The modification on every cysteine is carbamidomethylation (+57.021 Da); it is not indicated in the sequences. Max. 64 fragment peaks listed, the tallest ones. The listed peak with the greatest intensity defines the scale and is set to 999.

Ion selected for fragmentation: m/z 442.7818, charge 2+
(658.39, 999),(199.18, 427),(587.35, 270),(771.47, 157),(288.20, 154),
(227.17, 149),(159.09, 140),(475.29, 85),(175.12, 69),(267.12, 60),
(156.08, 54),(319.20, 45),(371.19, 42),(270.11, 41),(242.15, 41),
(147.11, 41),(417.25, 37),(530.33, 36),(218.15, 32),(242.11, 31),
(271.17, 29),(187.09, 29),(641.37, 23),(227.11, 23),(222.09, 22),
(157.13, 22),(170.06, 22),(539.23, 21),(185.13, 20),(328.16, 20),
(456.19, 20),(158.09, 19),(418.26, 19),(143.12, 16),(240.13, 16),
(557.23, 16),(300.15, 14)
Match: LLAGLEIR [almost certain]
Mods: none
Calculated monoisotopic mass: 883.5491 Da
Protein: Uncharacterized protein (B9G79_00900, A0A1Z3NCZ7)
Position in protein: 54-61
Order not fixed by the main ion series: none
Interpreted peaks:
157.13 internal-LA-CO
158.09 y1-NH3
175.12 y1
185.13 internal-LA
199.18 a2
227.17 b2
242.15 internal-LAG
271.17 y2-NH3
288.20 y2
300.15 internal-GLE
371.19 internal-AGLE
417.25 y3
530.33 y4
587.35 y5
641.37 y6-NH3
658.39 y6
771.47 y7

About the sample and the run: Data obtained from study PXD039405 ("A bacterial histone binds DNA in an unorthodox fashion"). Experimental condition: organism: Bdellovibrio bacteriovorus; material: cells; extract: whole cell extract; method: Q Exactive, HCD, 120 min gradient. The proteins were cleaved with trypsin. The fragments were produced by HCD.